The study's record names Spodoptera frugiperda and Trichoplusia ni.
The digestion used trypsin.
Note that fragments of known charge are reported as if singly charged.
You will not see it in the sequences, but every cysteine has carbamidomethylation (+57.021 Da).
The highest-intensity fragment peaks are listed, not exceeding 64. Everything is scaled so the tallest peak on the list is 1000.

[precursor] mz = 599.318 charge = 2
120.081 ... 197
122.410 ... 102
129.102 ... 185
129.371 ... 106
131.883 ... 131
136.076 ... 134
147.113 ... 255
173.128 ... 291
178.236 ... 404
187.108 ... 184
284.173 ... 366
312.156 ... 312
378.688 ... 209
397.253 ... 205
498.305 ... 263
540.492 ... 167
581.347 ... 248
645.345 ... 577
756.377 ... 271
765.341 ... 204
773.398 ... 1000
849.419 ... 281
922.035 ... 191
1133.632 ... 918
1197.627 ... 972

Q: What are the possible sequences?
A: [-17.0265]-QLSLQM[+15.9949]TLHK - very high, 99%

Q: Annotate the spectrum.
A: 773.398 y6 | 1197.627 prec | 645.345 y5 | 284.173 y2 | 312.156 b3 | 756.377 y6-NH3 | 498.305 y4 | 147.113 y1 | 378.688 y6-NH3++ | 397.253 y3 | 129.102 y1-H2O

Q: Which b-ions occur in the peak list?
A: b3.

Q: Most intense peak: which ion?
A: m/z 773.398 is labelled y6, which refers to the last 6 residues (QMTLHK), charge 1+.

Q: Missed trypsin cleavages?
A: None present.

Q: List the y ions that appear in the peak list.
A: y1, y2, y3, y4, y5 and y6.